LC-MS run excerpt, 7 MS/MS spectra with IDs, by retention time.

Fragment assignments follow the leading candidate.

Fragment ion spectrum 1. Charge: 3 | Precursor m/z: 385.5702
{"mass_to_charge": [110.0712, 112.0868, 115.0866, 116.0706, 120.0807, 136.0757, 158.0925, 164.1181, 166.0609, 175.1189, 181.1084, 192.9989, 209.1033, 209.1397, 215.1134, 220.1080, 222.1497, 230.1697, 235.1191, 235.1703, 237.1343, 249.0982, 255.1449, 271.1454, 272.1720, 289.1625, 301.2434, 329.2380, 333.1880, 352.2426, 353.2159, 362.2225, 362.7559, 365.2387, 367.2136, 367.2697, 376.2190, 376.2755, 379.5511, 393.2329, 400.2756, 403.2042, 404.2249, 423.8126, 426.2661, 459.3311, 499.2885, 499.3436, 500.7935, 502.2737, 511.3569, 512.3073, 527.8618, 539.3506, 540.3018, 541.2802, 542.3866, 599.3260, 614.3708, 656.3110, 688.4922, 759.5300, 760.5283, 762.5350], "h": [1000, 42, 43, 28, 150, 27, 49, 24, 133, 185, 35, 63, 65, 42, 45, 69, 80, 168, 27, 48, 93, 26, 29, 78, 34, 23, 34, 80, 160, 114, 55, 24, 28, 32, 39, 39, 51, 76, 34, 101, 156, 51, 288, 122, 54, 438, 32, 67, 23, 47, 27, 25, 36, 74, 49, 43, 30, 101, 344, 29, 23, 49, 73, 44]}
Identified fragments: 112.0868: imm(R-17), 158.0925: y1-17, 175.1189: y1, 222.1497: b2^2, 230.1697: intact tag, 289.1625: y2, 403.2042: y3, 426.2661: b2-17, 502.2737: y4, 539.3506: b3-17, 599.3260: y5
Potential peptides:
  [TMT6plex]-GRIPVNNR - fairly high, 90%
Mods: a TMT 6/10/11-plex tag on the N-terminus; Error: +0.4 ppm; Matched intensity: 15%; Backbone bonds with an ion: 6 of 7; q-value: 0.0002; From protein: Dihydrolipoyl dehydrogenase, mitochondrial (Dld, O08749); Position in protein: 335-342; Taxon: Mus musculus; Order taken from the database: G1-R2

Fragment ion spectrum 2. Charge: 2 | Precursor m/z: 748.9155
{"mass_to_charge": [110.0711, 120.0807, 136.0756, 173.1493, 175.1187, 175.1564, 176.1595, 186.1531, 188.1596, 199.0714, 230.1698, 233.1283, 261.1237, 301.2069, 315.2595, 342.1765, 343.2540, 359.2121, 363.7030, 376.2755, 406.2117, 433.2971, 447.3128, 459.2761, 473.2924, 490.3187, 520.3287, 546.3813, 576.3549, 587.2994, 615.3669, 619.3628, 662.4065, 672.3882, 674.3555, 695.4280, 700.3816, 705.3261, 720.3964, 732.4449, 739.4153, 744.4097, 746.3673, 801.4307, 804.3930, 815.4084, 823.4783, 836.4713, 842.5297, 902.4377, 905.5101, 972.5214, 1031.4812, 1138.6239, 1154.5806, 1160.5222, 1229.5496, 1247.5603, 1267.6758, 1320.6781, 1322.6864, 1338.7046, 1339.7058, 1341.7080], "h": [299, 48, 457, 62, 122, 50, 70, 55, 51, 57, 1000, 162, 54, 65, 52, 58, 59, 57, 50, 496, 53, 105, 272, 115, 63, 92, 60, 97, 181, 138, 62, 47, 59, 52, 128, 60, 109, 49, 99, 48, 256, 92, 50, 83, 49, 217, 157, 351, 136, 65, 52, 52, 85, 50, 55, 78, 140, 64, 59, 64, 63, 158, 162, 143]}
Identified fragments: 110.0711: imm(H), 175.1187: y1, 230.1698: intact tag, 342.1765: y3-17, 359.2121: b1, 406.2117: b5^2, 674.3555: b4, 823.4783: y7, 1138.6239: b8
Potential peptides:
  [TMT6plex]-ESIDHLTIPSR - fairly high, 90%
Mods: a TMT 6/10/11-plex tag on the N-terminus; Error: -2.2 ppm; Matched intensity: 24%; Backbone bonds with an ion: 5 of 10; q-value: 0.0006; From protein: Isoleucine--tRNA ligase, cytoplasmic (Iars1, Q8BU30); Position in protein: 501-511; Taxon: Mus musculus; Order taken from the database: S2-D4, L6-I8, P9-S10

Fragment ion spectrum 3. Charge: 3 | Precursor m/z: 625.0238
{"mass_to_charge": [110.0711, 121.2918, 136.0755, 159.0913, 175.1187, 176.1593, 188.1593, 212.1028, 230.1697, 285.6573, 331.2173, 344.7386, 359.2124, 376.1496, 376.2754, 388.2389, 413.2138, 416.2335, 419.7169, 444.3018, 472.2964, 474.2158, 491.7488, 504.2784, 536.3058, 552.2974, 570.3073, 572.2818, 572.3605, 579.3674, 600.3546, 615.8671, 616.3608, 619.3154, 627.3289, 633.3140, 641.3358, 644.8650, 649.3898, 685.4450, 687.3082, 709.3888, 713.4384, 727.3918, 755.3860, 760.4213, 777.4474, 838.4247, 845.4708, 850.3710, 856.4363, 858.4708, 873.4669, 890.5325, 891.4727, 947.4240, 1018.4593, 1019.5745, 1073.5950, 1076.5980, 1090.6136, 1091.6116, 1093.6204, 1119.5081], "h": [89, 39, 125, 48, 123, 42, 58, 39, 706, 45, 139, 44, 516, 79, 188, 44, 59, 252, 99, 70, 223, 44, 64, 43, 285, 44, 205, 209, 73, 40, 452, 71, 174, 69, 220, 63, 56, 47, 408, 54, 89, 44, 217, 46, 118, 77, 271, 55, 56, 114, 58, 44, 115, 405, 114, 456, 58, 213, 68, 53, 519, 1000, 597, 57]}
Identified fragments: 175.1187: y1, 230.1697: intact tag, 644.8650: b7^2, 709.3888: b8^2
Potential peptides:
  [TMT6plex]-K[TMT6plex]EPVFNDELPAR - fairly high, 90%
Mods: a TMT 6/10/11-plex tag on the N-terminus and a TMT 6/10/11-plex tag on K1; Error: -0.8 ppm; Matched intensity: 9%; Backbone bonds with an ion: 3 of 11; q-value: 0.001; From protein: Flavin-containing monooxygenase 3 (Fmo3, P97501); Position in protein: 280-291; Taxon: Mus musculus; Order taken from the database: K1-D7, L9-A11
Likely also present: [TMT6plex]-GEPGGQTAPYDFYSR [z=3] - 416.2335: b2, 570.3073: b4, 572.2818: y4, 627.3289: b5, 687.3082: y5, 755.3860: b6, 850.3710: y6, 856.4363: b7, 947.4240: y7, 1018.4593: y8, 1119.5081: y9

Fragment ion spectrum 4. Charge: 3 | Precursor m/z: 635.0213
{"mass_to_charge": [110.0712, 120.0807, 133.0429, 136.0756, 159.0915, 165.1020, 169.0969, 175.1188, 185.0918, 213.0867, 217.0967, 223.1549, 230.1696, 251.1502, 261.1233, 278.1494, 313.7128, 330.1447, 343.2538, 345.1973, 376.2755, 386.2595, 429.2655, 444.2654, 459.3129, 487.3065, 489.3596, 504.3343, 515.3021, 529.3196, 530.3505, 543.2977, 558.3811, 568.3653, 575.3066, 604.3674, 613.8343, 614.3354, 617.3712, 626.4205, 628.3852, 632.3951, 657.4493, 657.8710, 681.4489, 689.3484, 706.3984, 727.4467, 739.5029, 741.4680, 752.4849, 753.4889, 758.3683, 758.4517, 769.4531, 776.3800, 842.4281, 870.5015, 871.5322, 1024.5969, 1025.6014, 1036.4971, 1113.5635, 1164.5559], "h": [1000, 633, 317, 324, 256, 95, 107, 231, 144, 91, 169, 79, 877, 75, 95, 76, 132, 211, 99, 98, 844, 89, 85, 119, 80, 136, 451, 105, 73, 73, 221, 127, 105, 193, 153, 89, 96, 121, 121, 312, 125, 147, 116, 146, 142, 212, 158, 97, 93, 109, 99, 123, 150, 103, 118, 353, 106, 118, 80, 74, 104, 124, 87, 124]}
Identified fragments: 110.0712: imm(H), 136.0756: imm(Y), 230.1696: intact tag, 313.7128: y3^2, 345.1973: b1, 376.2755: y1, 444.2654: b2, 489.3596: y2, 575.3066: b3, 626.4205: y3, 689.3484: b4, 739.5029: y4, 758.3683: b5-18, 776.3800: b5, 1036.4971: b7, 1164.5559: b8
Potential peptides:
  [TMT6plex]-DVMNSPYQIHIK[TMT6plex] - high, 99%
Mods: a TMT 6/10/11-plex tag on the N-terminus and a TMT 6/10/11-plex tag on K12; Error: -1.0 ppm; Matched intensity: 45%; Backbone bonds with an ion: 10 of 11; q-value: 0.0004; From protein: Bile acid-CoA:amino acid N-acyltransferase (Baat, Q91X34); Position in protein: 95-106; Taxon: Mus musculus; Order taken from the database: P6-Y7

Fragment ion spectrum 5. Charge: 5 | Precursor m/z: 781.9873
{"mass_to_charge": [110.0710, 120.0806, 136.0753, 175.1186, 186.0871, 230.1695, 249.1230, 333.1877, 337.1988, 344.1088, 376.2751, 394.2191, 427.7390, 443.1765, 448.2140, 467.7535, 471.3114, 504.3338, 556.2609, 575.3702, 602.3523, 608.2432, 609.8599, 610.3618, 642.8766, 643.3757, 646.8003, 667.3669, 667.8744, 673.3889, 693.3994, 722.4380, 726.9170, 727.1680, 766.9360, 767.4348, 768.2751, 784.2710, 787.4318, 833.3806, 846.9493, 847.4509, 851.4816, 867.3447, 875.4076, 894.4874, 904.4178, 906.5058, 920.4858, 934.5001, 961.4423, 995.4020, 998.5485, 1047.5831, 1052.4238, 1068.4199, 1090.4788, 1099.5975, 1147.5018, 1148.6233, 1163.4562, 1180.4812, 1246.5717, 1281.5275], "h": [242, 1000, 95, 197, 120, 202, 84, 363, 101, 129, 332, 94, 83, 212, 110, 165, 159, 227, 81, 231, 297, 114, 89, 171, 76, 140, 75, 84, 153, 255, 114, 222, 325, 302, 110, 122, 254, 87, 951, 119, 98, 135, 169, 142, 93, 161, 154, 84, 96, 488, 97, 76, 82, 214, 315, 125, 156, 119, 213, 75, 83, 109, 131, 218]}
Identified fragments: 110.0710: imm(H), 120.0806: imm(F), 175.1186: y1, 230.1695: intact tag, 642.8766: y9^2, 646.8003: b9^2, 693.3994: y10^2, 766.9360: y11^2, 767.4348: y11^2 iso1, 846.9493: y12^2, 847.4509: y12^2 iso1, 875.4076: b13^2, 920.4858: y13^2
Potential peptides:
  [TMT6plex]-EGSSHNWQHITDQIGM[Oxidation]FC[Carbamidomethyl]FTGLK[TMT6plex]PEQVER - fairly high, 90%
Mods: a TMT 6/10/11-plex tag on the N-terminus, oxidation on M16, carbamidomethylation on C18 and a TMT 6/10/11-plex tag on K23; Error: -0.8 ppm; Matched intensity: 21%; Backbone bonds with an ion: 8 of 28; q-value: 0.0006; From protein: Aspartate aminotransferase, mitochondrial (Got2, P05202); Position in protein: 365-393; Taxon: Mus musculus; Order taken from the database: E1-H9, I10-Q13, I14-M16, G21-E28

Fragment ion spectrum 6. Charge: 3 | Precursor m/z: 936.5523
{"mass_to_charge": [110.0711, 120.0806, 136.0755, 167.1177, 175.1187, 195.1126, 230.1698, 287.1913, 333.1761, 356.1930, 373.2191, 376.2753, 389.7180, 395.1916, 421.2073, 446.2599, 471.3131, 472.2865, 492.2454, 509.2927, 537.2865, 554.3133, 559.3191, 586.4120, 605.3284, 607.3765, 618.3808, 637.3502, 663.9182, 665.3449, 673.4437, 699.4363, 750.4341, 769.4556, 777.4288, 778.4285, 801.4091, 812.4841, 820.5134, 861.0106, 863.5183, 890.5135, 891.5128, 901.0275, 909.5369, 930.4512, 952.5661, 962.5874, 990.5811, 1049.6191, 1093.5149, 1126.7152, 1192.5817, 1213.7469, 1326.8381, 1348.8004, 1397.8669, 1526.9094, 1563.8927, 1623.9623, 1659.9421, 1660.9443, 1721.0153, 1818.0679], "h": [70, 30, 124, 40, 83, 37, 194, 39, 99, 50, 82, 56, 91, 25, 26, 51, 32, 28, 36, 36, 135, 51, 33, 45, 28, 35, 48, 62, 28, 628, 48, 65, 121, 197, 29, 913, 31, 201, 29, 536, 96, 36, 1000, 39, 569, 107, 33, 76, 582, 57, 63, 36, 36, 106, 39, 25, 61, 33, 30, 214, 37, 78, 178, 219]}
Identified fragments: 136.0755: imm(Y), 167.1177: int(PP-28), 175.1187: y1, 195.1126: int(PP), 230.1698: intact tag, 287.1913: b1, 356.1930: y3-17, 373.2191: y3, 395.1916: int(PPEA), 421.2073: int(PPPE), 472.2865: y4, 492.2454: int(SYQL), 509.2927: a3, 537.2865: b3, 559.3191: y5, 605.3284: int(PPPEAL), 607.3765: y9^2, 637.3502: a4, 663.9182: y10^2, 665.3449: b4, 699.4363: y11^2, 750.4341: a5, 769.4556: y7, 778.4285: b5, 812.4841: y13^2, 861.0106: y14^2, 863.5183: a6, 891.5128: b6, 901.0275: y15-17^2, 909.5369: y15^2, 962.5874: a7, 990.5811: b7, 1126.7152: y8, 1213.7469: y9, 1326.8381: y10, 1397.8669: y11, 1526.9094: y12, 1623.9623: y13, 1721.0153: y14, 1818.0679: y15
Potential peptides:
  [TMT6plex]-GSYQLLVPPPEALSK[TMT6plex]PLSVPTR - high, 99%
Mods: a TMT 6/10/11-plex tag on the N-terminus and a TMT 6/10/11-plex tag on K15; Error: -0.4 ppm; Matched intensity: 85%; Backbone bonds with an ion: 18 of 21; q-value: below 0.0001; From protein: Alanine--glyoxylate aminotransferase (Agxt, O35423); Position in protein: 24-45; Taxon: Mus musculus; Order taken from the database: S2-Y3, P16-L17, P20-T21

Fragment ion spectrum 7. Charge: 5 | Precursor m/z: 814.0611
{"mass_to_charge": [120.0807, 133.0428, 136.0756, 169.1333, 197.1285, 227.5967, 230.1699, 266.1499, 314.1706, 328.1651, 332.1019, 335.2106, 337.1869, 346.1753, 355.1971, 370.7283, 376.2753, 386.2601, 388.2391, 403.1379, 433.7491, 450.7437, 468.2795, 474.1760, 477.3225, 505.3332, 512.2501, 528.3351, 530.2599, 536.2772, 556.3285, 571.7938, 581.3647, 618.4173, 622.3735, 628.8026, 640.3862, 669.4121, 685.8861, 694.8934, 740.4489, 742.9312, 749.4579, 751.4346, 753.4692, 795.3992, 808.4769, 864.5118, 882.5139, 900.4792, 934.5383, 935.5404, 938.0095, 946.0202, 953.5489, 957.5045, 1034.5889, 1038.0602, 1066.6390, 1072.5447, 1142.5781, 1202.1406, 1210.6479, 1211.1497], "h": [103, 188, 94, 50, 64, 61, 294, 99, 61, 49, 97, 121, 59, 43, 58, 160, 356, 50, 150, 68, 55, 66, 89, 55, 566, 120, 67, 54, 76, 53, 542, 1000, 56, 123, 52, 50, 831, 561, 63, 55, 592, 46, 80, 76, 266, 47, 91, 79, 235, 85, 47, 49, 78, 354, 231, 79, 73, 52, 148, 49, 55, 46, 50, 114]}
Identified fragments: 120.0807: imm(F), 133.0428: imm(C(cam)), 136.0756: imm(Y), 169.1333: int(PV-28), 197.1285: int(PV), 230.1699: intact tag, 314.1706: int(LAE), 328.1651: int(PFT-18), 332.1019: int(C[Carbamidomethyl]GN), 346.1753: int(PFT), 355.1971: int(PVSA), 376.2753: y1, 388.2391: b2, 403.1379: int(AC[Carbamidomethyl]GN), 468.2795: int(PVSAL), 477.3225: y2, 505.3332: int(FK[TMT6plex]), 528.3351: a4, 530.2599: int(PSPFT), 556.3285: b4, 581.3647: int(PVSALL), 618.4173: int(IFK[TMT6plex]), 622.3735: y3-18, 640.3862: y3, 669.4121: b5, 740.4489: b6, 749.4579: int(MIFK[TMT6plex]), 753.4692: y4, 882.5139: y5, 900.4792: b7, 935.5404: y6-18, 946.0202: b14^2, 953.5489: y6, 957.5045: b8, 1038.0602: b16^2, 1066.6390: y7, 1142.5781: b10, 1202.1406: b19-17^2, 1210.6479: b19^2, 1211.1497: b19^2 iso1
Potential peptides:
  [TMT6plex]-SAPALAC[Carbamidomethyl]GNAMIFK[TMT6plex]PSPFTPVSALLLAEIYTK[TMT6plex] - high, 99%
Mods: a TMT 6/10/11-plex tag on the N-terminus, carbamidomethylation on C7, a TMT 6/10/11-plex tag on K14 and a TMT 6/10/11-plex tag on K32; Error: +0.9 ppm; Matched intensity: 73%; Backbone bonds with an ion: 17 of 31; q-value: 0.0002; From protein: 4-trimethylaminobutyraldehyde dehydrogenase (Aldh9a1, Q9JLJ2); Position in protein: 167-198; Taxon: Mus musculus; Order taken from the database: S1-A2, P3-A4, N9-A10, M11-K14, P15-S16, P17-T19, P20-L25

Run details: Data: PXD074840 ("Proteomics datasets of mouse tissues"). Material from Mus musculus was analysed. Sample details: strain: C57BL/6N; sex: male and female mixed in TMT set. Digestion enzyme: trypsin. Fragmentation was carried out by HCD, with Orbitrap Exploris 240 as the instrument.